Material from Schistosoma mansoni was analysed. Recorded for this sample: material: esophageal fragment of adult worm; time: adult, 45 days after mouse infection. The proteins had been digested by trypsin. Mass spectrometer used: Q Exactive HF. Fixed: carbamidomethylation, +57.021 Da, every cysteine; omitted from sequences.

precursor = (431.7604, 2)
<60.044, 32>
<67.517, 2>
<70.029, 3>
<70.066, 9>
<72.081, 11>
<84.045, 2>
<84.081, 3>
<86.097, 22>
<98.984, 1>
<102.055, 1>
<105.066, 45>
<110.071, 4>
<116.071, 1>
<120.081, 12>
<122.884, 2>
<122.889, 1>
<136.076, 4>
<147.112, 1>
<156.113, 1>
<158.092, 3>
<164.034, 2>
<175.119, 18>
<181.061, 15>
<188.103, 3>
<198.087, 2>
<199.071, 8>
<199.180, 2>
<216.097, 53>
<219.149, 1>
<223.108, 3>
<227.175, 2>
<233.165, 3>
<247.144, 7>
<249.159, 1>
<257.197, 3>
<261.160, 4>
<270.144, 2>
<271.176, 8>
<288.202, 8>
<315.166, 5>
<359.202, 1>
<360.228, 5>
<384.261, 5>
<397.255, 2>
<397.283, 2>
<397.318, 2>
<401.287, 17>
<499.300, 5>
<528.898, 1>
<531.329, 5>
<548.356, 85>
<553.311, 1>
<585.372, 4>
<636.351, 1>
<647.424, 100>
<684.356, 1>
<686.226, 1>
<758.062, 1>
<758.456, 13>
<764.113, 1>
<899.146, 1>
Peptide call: SQVFLLR
How sure: high, 99%
Chemical formula: C40H67N11O10 | Calculated monoisotopic mass: 861.5072 Da | Explained intensity: 77% | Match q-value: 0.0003 | From protein: glutamate synthase (NADH) (A0A3Q0KL96) | Organism: Schistosoma mansoni | Order not fixed by the main ion series: S1-Q2
Peak labels: 175.119 y1, 288.202 y2, 401.287 y3, 548.356 y4, 647.424 y5, 216.097 b2, 315.166 b3, 158.092 y1-NH3, 271.176 y2-NH3, 384.261 y3-NH3, 531.329 y4-NH3, 758.456 y6-NH3, 198.087 b2-H2O, 199.071 b2-NH3, 60.044 a1, 188.103 a2, 199.180 LL-CO internal, 219.149 VF-CO internal, 227.175 LL internal, 233.165 FL-CO internal, 247.144 VF internal, 261.160 FL internal, 360.228 VFL internal, 72.081 V immonium, 84.045 Q-NH3 immonium, 86.097 L/I immonium, 120.081 F immonium